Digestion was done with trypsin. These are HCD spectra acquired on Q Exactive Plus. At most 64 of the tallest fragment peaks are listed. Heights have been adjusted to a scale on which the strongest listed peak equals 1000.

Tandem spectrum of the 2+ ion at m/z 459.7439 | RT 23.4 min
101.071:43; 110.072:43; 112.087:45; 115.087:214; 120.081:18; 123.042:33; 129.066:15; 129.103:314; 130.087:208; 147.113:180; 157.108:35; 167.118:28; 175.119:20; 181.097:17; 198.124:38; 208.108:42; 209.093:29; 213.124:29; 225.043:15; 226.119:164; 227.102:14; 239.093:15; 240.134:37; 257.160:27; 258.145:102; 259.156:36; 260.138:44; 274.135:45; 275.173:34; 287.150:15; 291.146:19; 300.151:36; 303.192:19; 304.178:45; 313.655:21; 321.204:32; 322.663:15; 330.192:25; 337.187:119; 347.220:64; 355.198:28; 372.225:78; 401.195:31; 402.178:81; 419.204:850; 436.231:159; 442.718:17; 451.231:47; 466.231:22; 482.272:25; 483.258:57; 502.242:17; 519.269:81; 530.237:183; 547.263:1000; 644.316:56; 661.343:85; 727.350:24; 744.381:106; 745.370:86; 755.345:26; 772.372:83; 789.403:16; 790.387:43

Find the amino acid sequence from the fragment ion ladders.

For precursor m/z 459.7439 and charge 2+: neutral mass 917.473 Da.

y series | from C-terminus | start H2O + H+ (19.018):
y1 147.113: +128.095 = K
y2 275.173: +128.060 = Q
y3 372.225: +97.052 = P
MH+ minus the last y ion: 546.26 = a gap, not read here

b series, N-terminal residue first, counted from a proton (1.007):
b2 304.178: +303.171 = a gap that may be F + R (this step gives no order)
b3 419.204: +115.026 = D
b4 547.263: +128.059 = Q
b5 644.316: +97.053 = P
b6 772.372: +128.056 = Q
Last b ion to MH+ minus water: 128.10 = K

These steps get as far as (303.171 Da)DQPQK, leaving the gaps open.

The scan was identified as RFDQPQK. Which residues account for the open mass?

RF weighs 303.170, for the gap of 303.171.
Calculated mass 917.472 Da; observed 917.473 Da.

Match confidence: very high, 99%
Fragment ions:
101.071  Q immonium
112.087  R-17 immonium
120.081  F immonium
129.103  y1-18
130.087  y1-17
147.113  y1
198.124  internal-QP-28
226.119  internal-QP
257.160  y2-18
258.145  y2-17
274.135  b4^2
275.173  y2
287.150  b2-17
304.178  b2
313.655  b5-18^2
322.663  b5^2
355.198  y3-17
372.225  y3
401.195  b3-18
402.178  b3-17
419.204  b3
451.231  p-17^2
482.272  y4-18
483.258  y4-17
519.269  a4
530.237  b4-17
547.263  b4
644.316  b5
744.381  a6
755.345  b6-17
772.372  b6